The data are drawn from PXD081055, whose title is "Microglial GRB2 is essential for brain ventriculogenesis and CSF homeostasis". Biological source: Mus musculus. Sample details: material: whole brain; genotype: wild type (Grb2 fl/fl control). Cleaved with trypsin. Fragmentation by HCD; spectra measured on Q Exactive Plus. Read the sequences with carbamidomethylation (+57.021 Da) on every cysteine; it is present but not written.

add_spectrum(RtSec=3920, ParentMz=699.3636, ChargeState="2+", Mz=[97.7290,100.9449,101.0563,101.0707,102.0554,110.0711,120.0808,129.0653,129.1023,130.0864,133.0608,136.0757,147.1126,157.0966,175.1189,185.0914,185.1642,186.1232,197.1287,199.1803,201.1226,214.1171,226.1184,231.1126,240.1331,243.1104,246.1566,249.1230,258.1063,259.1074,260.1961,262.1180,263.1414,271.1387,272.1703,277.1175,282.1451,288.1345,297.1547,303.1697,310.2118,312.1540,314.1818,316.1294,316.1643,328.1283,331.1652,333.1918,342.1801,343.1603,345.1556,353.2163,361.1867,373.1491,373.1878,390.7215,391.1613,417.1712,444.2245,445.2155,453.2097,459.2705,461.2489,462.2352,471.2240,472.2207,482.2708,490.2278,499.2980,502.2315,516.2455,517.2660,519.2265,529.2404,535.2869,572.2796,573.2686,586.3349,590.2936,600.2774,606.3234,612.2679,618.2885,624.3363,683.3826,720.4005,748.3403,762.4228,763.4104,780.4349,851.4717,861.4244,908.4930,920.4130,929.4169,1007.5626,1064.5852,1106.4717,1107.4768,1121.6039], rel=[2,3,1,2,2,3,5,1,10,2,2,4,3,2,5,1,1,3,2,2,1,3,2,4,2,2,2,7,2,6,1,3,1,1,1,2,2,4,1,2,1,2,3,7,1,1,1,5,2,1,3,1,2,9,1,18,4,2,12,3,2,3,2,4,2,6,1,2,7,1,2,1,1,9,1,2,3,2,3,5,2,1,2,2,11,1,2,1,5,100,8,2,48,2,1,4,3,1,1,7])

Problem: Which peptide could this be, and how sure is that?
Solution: EFGGVGAPPSPGVAR
Posterior probability: 0.99

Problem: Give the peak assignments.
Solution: int GA-CO = 101.0707, a1 = 102.0554, immonium F = 120.0808, int GA = 129.0653, int GV-CO = 129.1023, int GV = 157.0966, y1 = 175.1189, int PS = 185.0914, int GGV = 214.1171, int GAP = 226.1184, y2 = 246.1566, a2 = 249.1230, b2-H2O = 259.1074, int FGG = 262.1180, int GGVG = 271.1387, b2 = 277.1175, int PPS = 282.1451, b3-H2O = 316.1294, y7-H2O++ = 333.1918, int FGGV = 361.1867, b4-H2O = 373.1491, y8++ = 390.7215, b4 = 391.1613, a5 = 462.2352, b5-H2O = 472.2207, y5-NH3 = 482.2708, b5 = 490.2278, y5 = 499.2980, b6-H2O = 529.2404, int PPSPGV = 535.2869, y6 = 586.3349, a7 = 590.2936, b7-H2O = 600.2774, b7 = 618.2885, y7 = 683.3826, y8-H2O = 762.4228, y8-NH3 = 763.4104, y8 = 780.4349, y9 = 851.4717, y10 = 908.4930, y11 = 1007.5626, y12 = 1064.5852, y13 = 1121.6039

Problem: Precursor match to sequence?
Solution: Theoretical m/z 699.3622; mass error +2.0 ppm.

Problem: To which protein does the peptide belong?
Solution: Synaptojanin-1 (Synj1, Q8CHC4), residues 1138 to 1152.

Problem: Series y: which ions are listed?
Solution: y1, y2, y5, y6, y7, y8, y9, y10, y11, y12 and y13.

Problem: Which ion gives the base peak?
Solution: Assignment for m/z 780.4349: y8, i.e. the last 8 residues (PPSPGVAR), charge 1+.